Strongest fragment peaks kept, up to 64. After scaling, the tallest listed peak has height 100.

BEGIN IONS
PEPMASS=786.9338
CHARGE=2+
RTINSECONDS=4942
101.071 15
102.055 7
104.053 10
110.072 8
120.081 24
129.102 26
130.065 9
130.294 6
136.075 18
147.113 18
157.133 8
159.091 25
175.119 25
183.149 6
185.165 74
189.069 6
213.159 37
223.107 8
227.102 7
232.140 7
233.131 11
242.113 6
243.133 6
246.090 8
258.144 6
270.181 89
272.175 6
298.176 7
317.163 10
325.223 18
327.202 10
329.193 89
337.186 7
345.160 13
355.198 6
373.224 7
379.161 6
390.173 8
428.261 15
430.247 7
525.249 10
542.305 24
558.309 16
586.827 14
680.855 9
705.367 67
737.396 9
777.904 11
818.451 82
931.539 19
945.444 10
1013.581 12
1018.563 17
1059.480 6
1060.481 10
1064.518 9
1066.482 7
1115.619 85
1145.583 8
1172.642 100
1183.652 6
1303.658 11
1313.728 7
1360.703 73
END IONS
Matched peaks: 175.119 = y1 +R, 232.140 = y2 +G, 329.193 = y3 +P, 428.261 = y4 +V, 542.305 = y5 +N, 705.367 = y6 +Y, 818.451 = y7 +I, 931.539 = y8 +I, 1018.563 = y9 +S, 1115.619 = y10 +P, 558.309 = y10++, 1172.642 = y11 +G, 586.827 = y11++, 1360.703 = y13 +GM, 680.855 = y13++, 737.396 = y14++ +I, 213.159 = b2 +VI, 270.181 = b3 +G, 185.165 = a2, 189.069 = int. GM, 242.113 = int. GPS, 246.090 = int. GMG, 298.176 = int. PSI, 355.198 = int. GPSI, 104.053 = imm(M), 136.075 = imm(Y)
Possible identities:
1. VIGMGPSIIYNVPGR	almost certain
Modifications: none; Intensity explained: 70%; Bonds covered: 14 of 14; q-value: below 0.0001; Precursor neutral mass: 1571.853 Da; Residues the ladder does not order: none

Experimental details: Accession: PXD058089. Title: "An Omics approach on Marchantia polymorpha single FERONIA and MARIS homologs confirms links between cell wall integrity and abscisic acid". The specimen is from Marchantia polymorpha. Experimental condition: run type: fraction series; material: thallus with rhizoids; pooled conditions: Tak-1, Tak-2, Mpfer-1, Mpmri-1; extract: strong cation exchange fractionation; fraction: SCX fraction 8. Proteolysis was carried out with trypsin. How were the spectra acquired? On Q Exactive Plus, using HCD.